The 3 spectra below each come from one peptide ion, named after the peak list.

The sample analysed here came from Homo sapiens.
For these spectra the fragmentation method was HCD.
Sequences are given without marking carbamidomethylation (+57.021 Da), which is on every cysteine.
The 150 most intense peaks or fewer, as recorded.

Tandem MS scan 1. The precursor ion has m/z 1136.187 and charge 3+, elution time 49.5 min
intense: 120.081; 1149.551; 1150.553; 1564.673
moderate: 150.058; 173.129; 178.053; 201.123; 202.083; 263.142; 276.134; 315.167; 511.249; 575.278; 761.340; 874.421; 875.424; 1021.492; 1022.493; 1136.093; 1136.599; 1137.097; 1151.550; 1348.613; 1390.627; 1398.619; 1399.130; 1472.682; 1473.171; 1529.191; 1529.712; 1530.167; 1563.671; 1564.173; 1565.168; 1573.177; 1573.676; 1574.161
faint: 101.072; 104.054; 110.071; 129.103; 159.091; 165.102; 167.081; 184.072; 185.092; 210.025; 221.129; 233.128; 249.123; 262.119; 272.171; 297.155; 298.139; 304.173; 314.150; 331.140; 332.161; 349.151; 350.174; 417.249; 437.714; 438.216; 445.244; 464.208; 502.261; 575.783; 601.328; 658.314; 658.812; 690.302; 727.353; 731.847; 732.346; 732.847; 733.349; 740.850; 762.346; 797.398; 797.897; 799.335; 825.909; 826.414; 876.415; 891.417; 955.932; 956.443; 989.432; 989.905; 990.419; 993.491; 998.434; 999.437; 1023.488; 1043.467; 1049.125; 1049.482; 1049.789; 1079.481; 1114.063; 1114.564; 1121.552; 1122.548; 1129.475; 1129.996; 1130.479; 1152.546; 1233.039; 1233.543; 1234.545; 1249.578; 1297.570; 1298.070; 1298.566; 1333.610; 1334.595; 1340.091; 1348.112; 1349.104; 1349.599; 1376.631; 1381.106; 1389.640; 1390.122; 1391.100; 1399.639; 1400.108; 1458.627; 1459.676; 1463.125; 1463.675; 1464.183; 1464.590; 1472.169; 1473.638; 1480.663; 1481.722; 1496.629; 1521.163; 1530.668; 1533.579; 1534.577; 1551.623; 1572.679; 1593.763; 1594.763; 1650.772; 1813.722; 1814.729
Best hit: FRCPEALFQPSFLGMESCGIHETTFNSIM (confidence 99%)
Cleavages seen: 23 of 28
Labelled peaks: imm Q = 101.072; imm M = 104.054; imm H = 110.071; imm F = 120.081; y_1 = 150.058; int. PS-H2O = 167.081; int. SI-CO = 173.129; int. NS-H2O = 184.072; int. PS = 185.092; int. SI = 201.123; int. NS = 202.083; int. TF-CO = 221.129; int. TF = 249.123; int. FN = 262.119; y_2 = 263.142; int. FQ = 276.134; int. NSI-H2O = 297.155; int. PEA = 298.139; b_2 = 304.173; int. NSI = 315.167; int. FNS-H2O = 331.140; y_3-H2O = 332.161; int. FNS = 349.151; y_3 = 350.174; b_7^2+ = 437.714; b_7^2+ iso1 = 438.216; int. PSFL = 445.244; b_3 = 464.208; b_8^2+ = 511.249; b_9^2+ = 575.278; b_9^2+ iso1 = 575.783; b_11-H2O^2+ = 658.314; b_11-H2O^2+ iso1 = 658.812; b_5 = 690.302; b_12-H2O^2+ = 731.847; b_12-NH3^2+ = 732.346; b_12-NH3^2+ iso1 = 732.847; b_12-NH3^2+ iso2 = 733.349; b_12^2+ = 740.850; b_6 = 761.340; b_6 iso1 = 762.346; b_13^2+ = 797.398; b_13^2+ iso1 = 797.897; b_14^2+ = 825.909; b_14^2+ iso1 = 826.414; b_7 = 874.421; b_7 iso1 = 875.424; b_15^2+ = 891.417; b_16^2+ = 955.932; a_8 = 993.491; b_8 = 1021.492; b_8 iso1 = 1022.493; b_8 iso2 = 1023.488; y_9 = 1079.481; a_9 = 1121.552; a_9 iso1 = 1122.548; b_9 = 1149.551; b_9 iso1 = 1150.553; b_9 iso2 = 1151.550; b_9 iso3 = 1152.546; b_21^2+ = 1233.039; b_21^2+ iso1 = 1233.543; y_11 = 1249.578; b_22^2+ = 1297.570; b_22^2+ iso1 = 1298.070; b_22^2+ iso2 = 1298.566; b_11 = 1333.610; b_23^2+ = 1348.112; b_23^2+ iso1 = 1348.613; b_23^2+ iso2 = 1349.104; b_23^2+ iso3 = 1349.599; b_24-H2O^2+ = 1389.640; b_24-NH3^2+ = 1390.122; b_24-NH3^2+ iso1 = 1390.627; b_24^2+ = 1398.619; b_24^2+ iso1 = 1399.130; b_24^2+ iso2 = 1399.639; b_12-NH3 = 1463.675; b_25^2+ = 1472.169; b_25^2+ iso1 = 1472.682; b_25^2+ iso2 = 1473.171; y_13 = 1496.629; b_26^2+ = 1529.191; b_27-H2O^2+ = 1563.671; b_27-H2O^2+ iso1 = 1564.173; b_27-H2O^2+ iso2 = 1564.673; b_27-H2O^2+ iso3 = 1565.168; b_27^2+ = 1572.679; b_27^2+ iso1 = 1573.177; b_27^2+ iso2 = 1573.676; b_13 = 1593.763; b_13 iso1 = 1594.763; y_16 = 1813.722; y_16 iso1 = 1814.729

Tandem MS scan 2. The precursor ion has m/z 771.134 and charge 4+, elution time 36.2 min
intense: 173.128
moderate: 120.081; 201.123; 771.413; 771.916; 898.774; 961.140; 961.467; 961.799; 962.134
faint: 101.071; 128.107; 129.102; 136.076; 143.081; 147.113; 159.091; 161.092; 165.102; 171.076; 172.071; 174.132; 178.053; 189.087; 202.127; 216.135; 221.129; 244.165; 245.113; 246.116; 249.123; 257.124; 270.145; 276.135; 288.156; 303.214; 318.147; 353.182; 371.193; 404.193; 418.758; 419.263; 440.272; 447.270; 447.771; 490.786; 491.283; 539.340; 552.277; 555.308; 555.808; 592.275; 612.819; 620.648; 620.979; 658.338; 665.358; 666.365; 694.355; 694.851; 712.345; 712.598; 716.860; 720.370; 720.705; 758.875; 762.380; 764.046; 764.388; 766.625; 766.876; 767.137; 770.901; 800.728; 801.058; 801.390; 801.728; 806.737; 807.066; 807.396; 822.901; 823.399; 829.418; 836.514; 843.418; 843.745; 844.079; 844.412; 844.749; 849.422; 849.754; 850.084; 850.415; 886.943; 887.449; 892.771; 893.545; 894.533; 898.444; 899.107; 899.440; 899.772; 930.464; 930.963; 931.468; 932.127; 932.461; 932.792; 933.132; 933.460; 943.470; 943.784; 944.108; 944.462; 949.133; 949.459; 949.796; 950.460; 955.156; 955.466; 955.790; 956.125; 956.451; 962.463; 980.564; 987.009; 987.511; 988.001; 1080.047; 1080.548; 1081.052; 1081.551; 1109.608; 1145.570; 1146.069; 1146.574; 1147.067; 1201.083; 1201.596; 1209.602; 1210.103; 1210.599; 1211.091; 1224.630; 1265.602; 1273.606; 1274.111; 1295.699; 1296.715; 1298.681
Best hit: SLSTFQQMWISKQEYDESGPSIVHRK (confidence 99%)
Cleavages seen: 22 of 25
Labelled peaks: imm Q = 101.071; imm F = 120.081; y_1-H2O = 129.102; imm Y = 136.076; y_1 = 147.113; imm W = 159.091; int. ST-CO = 161.092; int. ST-H2O = 171.076; a_2 = 173.128; a_2 iso1 = 174.132; int. ST = 189.087; b_2 = 201.123; b_2 iso1 = 202.127; int. SK = 216.135; int. TF-CO = 221.129; int. TF = 249.123; int. QQ = 257.124; b_3-H2O = 270.145; int. FQ = 276.135; b_3 = 288.156; y_2 = 303.214; b_4-H2O = 371.193; int. FQQ = 404.193; y_7^2+ = 418.758; y_7^2+ iso1 = 419.263; y_3 = 440.272; y_8^2+ = 447.270; y_8^2+ iso1 = 447.771; y_9^2+ = 490.786; y_9^2+ iso1 = 491.283; y_4 = 539.340; y_10^2+ = 555.308; y_10^2+ iso1 = 555.808; y_11^2+ = 612.819; y_16^3+ = 620.648; y_16^3+ iso1 = 620.979; y_17^3+ = 658.338; y_12^2+ = 694.355; y_12^2+ iso1 = 694.851; y_18^3+ = 720.370; y_18^3+ iso1 = 720.705; y_13^2+ = 758.875; y_19^3+ = 764.046; parent-H2O^4+ = 766.625; parent-NH3^4+ = 766.876; y_20^3+ = 806.737; y_20^3+ iso1 = 807.066; y_20^3+ iso2 = 807.396; y_14^2+ = 822.901; y_14^2+ iso1 = 823.399; y_7 = 836.514; y_21^3+ = 849.422; y_21^3+ iso1 = 849.754; y_21^3+ iso2 = 850.084; y_21^3+ iso3 = 850.415; y_15^2+ = 886.943; y_15^2+ iso1 = 887.449; y_8 = 893.545; y_22^3+ = 898.444; y_22^3+ iso1 = 898.774; y_22^3+ iso2 = 899.107; y_22^3+ iso3 = 899.440; y_16^2+ = 930.464; y_16^2+ iso1 = 930.963; y_16^2+ iso2 = 931.468; y_23^3+ = 932.127; y_23^3+ iso1 = 932.461; y_23^3+ iso2 = 932.792; y_23^3+ iso3 = 933.132; y_24^3+ = 961.140; y_24^3+ iso1 = 961.467; y_24^3+ iso2 = 961.799; y_24^3+ iso3 = 962.134; y_9 = 980.564; y_17^2+ = 987.009; y_17^2+ iso1 = 987.511; y_18^2+ = 1080.047; y_18^2+ iso1 = 1080.548; y_18^2+ iso2 = 1081.052; y_18^2+ iso3 = 1081.551; y_10 = 1109.608; y_19^2+ = 1145.570; y_19^2+ iso1 = 1146.069; y_19^2+ iso2 = 1146.574; y_19^2+ iso3 = 1147.067; y_20-NH3^2+ = 1201.083; y_20^2+ = 1209.602; y_20^2+ iso1 = 1210.103; y_20^2+ iso2 = 1210.599; y_20^2+ iso3 = 1211.091; y_11 = 1224.630

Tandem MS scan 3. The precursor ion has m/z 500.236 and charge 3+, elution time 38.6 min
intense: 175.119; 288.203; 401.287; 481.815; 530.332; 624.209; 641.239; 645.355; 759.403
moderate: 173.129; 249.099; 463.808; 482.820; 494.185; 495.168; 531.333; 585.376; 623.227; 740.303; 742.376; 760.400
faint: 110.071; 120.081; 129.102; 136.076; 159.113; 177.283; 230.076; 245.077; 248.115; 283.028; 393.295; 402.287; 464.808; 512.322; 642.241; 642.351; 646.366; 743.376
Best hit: QHMDEVNDELIR (confidence 99%)
Cleavages seen: 7 of 11
Labelled peaks: imm H = 110.071; y_1 = 175.119; int. ND = 230.076; int. DE = 245.077; b_2-H2O = 248.115; b_2-NH3 = 249.099; y_2 = 288.203; y_3 = 401.287; y_3 iso1 = 402.287; b_4-H2O = 494.185; b_4-NH3 = 495.168; y_4-H2O = 512.322; y_4 = 530.332; y_4 iso1 = 531.333; b_5-H2O = 623.227; b_5-NH3 = 624.209; b_5 = 641.239; b_5 iso1 = 642.241; y_5 = 645.355; b_6 = 740.303; y_6-NH3 = 742.376; y_6-NH3 iso1 = 743.376; y_6 = 759.403; y_6 iso1 = 760.400